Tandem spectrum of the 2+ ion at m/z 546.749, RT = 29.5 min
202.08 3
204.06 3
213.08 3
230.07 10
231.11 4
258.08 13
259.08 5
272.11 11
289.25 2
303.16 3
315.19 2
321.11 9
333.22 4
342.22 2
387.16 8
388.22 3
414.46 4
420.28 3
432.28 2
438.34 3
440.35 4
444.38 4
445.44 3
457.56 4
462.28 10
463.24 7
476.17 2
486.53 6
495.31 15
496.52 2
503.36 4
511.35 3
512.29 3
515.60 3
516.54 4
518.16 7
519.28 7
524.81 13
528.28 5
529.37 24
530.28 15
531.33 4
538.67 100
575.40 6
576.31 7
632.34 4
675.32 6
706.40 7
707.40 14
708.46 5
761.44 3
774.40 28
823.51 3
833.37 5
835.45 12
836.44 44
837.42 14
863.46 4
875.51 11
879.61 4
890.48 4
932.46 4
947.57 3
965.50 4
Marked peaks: {"a2": 230.07, "b2": 258.08, "y3-H2O": 315.19, "y3": 333.22, "b3": 387.16, "y4": 462.28, "b4": 518.16, "precursor-NH3 2+": 538.67, "y5": 575.40, "y6": 706.40, "y7": 835.45}
Peptide call: (cam)-AEEMIEEGK
Confidence: 65%
Competing matches: AE(cam)EMIEEGK (10%)
The peaks do not settle the modification site.
Measured neutral mass: 1091.483 Da

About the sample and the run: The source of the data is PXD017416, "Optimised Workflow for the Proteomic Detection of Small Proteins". The sample material stems from Bacillus subtilis subsp. subtilis str. 168. Protease used: trypsin. Fragmented using CID. Fragment m/z values are accurate only to about 0.5.